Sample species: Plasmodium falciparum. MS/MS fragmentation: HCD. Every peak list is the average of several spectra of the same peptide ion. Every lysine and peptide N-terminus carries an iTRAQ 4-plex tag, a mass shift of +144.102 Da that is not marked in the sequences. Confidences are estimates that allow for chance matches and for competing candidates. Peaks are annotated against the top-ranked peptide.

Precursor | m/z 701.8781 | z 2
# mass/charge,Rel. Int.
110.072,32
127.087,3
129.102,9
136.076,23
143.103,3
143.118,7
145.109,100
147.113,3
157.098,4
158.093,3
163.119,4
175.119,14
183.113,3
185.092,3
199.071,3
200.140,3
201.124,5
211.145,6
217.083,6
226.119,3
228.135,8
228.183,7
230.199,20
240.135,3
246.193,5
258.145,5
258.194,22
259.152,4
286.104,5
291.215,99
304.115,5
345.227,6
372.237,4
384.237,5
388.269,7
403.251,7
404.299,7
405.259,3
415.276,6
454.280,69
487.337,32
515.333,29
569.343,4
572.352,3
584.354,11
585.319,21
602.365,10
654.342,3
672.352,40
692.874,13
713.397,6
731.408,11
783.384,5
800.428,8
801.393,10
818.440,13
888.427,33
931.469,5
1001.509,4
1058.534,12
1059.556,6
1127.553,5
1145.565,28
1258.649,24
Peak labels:
y1 291.215
y2 454.280
y3 585.319
y4 672.352
y5 801.393
y6 888.427
y7 1001.509
y8 1058.534
y9 1145.565
b1 258.194
b2 345.227
b4 515.333
b5 602.365
b6 731.408
b7 818.440
y4-H2O 654.342
y5-H2O 783.384
y9-H2O 1127.553
b3-H2O 384.237
b5-H2O 584.354
b6-H2O 713.397
b7-H2O 800.428
b8-H2O 931.469
a1 230.199
a4 487.337
precursor-H2O^2+ 692.874
LS-H2O internal 183.113
SE-H2O internal 199.071
LS internal 201.124
SE internal 217.083
SGL-H2O internal 240.135
SGL internal 258.145
SES-H2O internal 286.104
SES internal 304.115
imm Y 136.076
intact tag 145.109
First choice: LSGLSESMYK
Probability correct: 99%
Close rivals: none close
Modifications: only the fixed ones
Calculated mass: 1401.7417 Da
Share of listed intensity explained: 78%